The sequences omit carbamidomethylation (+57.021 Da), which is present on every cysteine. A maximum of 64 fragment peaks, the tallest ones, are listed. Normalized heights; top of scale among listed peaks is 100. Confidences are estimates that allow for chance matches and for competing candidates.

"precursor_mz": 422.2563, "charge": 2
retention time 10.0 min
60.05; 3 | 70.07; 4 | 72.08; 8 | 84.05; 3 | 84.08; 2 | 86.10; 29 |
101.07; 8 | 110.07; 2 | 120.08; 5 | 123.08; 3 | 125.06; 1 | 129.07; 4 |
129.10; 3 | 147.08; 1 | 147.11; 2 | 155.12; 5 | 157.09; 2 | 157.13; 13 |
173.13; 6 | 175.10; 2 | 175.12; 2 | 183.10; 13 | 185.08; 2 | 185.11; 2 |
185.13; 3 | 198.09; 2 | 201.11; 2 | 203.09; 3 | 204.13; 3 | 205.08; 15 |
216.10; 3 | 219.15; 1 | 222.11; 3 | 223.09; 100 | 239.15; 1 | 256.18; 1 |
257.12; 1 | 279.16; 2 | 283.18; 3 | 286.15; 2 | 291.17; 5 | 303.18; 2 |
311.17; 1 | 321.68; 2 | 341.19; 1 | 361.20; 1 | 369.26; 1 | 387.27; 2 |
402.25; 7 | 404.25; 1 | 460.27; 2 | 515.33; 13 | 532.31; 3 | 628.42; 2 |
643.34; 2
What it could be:
  QSLLAGVR [40%]
  QLSLAGVR [35%]
  SGLALVQR [15%]
  none of these [10%]
Observed mass: 842.498 Da
Identified fragments for the leading candidate: 175.12 (y(1)) | 402.25 (y(4)) | 515.33 (y(5)) | 628.42 (y(6)) | 216.10 (b(2)) | 256.18 (y(2)-H2O) | 198.09 (b(2)-H2O) | 311.17 (b(3)-H2O) | 101.07 (a(1)) | 60.05 (imm S) | 72.08 (imm V) | 84.05 (imm Q-NH3) | 86.10 (imm L/I)

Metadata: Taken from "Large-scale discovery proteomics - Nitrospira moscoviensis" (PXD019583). The sample was taken from Nitrospira moscoviensis. The sample: strain: M-1; genome: NZ_CP011801.1; material: cells; medium: NOB mineral salts medium with nitrite; setting: membrane bioreactor, steady state; extract: membrane protein fraction (DDM solubilised). Protein digestion was performed with trypsin. What were the spectra measured on? Q Exactive.